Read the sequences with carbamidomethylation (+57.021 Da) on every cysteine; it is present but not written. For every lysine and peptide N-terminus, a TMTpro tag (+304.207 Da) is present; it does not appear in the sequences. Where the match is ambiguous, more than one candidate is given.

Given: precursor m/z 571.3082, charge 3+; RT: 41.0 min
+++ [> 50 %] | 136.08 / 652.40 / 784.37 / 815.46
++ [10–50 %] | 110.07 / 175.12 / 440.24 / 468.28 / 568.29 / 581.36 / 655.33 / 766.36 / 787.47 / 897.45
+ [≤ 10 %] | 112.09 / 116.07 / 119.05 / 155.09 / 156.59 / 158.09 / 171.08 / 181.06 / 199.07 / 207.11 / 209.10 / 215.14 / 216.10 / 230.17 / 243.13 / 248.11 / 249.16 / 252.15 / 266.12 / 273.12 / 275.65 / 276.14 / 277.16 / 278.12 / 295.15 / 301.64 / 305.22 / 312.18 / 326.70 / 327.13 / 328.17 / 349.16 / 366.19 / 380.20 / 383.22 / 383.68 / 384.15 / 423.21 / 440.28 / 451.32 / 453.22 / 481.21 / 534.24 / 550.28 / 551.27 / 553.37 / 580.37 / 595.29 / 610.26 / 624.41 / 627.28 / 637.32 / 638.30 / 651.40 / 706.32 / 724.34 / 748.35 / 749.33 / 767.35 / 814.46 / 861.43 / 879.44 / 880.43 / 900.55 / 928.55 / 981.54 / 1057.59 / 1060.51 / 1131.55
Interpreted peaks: 110.07 imm H | 112.09 imm R-NH3 | 136.08 imm Y | 156.59 y2++ | 158.09 y1-NH3+ | 175.12 y1+ | 209.10 int. AH | 215.14 int. IE-CO | 216.10 int. SQ | 243.13 int. IE | 266.12 int. GAH | 273.12 int. SQG | 276.14 y5-NH3++ | 295.15 y2-NH3+ | 305.22 cleaved tag | 312.18 y2+ | 328.17 y6++ | 366.19 y3-NH3+ | 383.22 y3+ | 383.68 y7-H2O++ | 423.21 y4-NH3+ | 440.24 y4+ | 440.28 a1+ | 468.28 b1+ | 551.27 y5-NH3+ | 553.37 a2+ | 568.29 y5+ | 581.36 b2+ | 624.41 a3+ | 637.32 y6-H2O+ | 638.30 y6-NH3+ | 652.40 b3+ | 655.33 y6+ | 766.36 y7-H2O+ | 767.35 y7-NH3+ | 784.37 y7+ | 787.47 a4+ | 815.46 b4+ | 879.44 y8-H2O+ | 880.43 y8-NH3+ | 897.45 y8+ | 900.55 a5+ | 928.55 b5+ | 1057.59 b6+ | 1060.51 y9+ | 1131.55 y10+
Proposed peptide: YIAYIESQGAHR
How sure: very strong
Modified residues: only the fixed ones
Monoisotopic mass: 1710.9014 Da
Precursor error: +0.8 ppm
Backbone bonds with an ion: 11 of 11
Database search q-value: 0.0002
Organism: Homo sapiens

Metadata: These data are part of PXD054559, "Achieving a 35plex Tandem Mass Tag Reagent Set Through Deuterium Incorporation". Sampled organism(s): Homo sapiens. Recorded for this sample: material: cells. Enzymatic digestion was performed using trypsin. Fragmentation mode: HCD.